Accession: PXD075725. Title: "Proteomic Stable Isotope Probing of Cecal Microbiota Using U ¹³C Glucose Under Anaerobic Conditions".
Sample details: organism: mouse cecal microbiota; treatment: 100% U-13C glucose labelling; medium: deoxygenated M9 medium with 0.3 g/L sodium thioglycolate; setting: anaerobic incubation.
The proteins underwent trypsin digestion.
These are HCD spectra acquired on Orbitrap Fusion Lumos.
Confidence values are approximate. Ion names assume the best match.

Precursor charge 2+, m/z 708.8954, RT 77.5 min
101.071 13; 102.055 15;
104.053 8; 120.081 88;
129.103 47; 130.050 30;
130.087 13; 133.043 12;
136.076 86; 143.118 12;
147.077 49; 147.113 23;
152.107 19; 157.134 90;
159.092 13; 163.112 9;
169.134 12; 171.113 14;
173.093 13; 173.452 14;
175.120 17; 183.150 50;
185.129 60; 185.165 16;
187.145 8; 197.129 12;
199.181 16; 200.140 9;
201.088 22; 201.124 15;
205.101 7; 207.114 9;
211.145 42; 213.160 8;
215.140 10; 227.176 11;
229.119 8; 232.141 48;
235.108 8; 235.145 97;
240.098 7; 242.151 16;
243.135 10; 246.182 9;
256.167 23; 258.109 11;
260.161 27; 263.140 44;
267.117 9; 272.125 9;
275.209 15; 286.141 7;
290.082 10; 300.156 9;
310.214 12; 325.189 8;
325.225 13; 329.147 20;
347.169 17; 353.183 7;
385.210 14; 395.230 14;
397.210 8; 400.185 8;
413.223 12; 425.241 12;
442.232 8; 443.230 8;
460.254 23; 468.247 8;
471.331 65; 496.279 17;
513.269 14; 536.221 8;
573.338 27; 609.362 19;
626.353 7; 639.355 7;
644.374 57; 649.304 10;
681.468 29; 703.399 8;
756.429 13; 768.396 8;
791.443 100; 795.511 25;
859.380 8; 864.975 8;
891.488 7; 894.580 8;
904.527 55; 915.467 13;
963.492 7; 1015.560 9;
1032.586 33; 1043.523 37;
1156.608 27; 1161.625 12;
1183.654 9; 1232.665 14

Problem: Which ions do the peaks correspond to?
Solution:
175.12 → y1
232.14 → y2
347.17 → y3
460.25 → y4
573.34 → y5
644.37 → y6
791.44 → y7
904.53 → y8
1032.59 → y9
1161.63 → y10
1232.67 → y11
185.13 → b2
256.17 → b3
385.21 → b4
513.27 → b5
626.35 → b6
443.23 → y4-NH3
1015.56 → y9-NH3
157.13 → a2
272.13 → internal-AAE
286.14 → internal-LDG
329.15 → internal-AEQ
400.19 → internal-AAEQ
442.23 → internal-AEQL
101.07 → immonium Q
102.06 → immonium E
120.08 → immonium F

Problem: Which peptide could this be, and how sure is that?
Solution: LAAEQLFALLDGR
Match probability: 99%
Other candidates: none

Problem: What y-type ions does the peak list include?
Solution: y1, y2, y3, y4, y5, y6, y7, y8, y9, y10 and y11.

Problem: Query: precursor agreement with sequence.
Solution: Referenced to the computed m/z of 708.8959, the error is -0.7 ppm.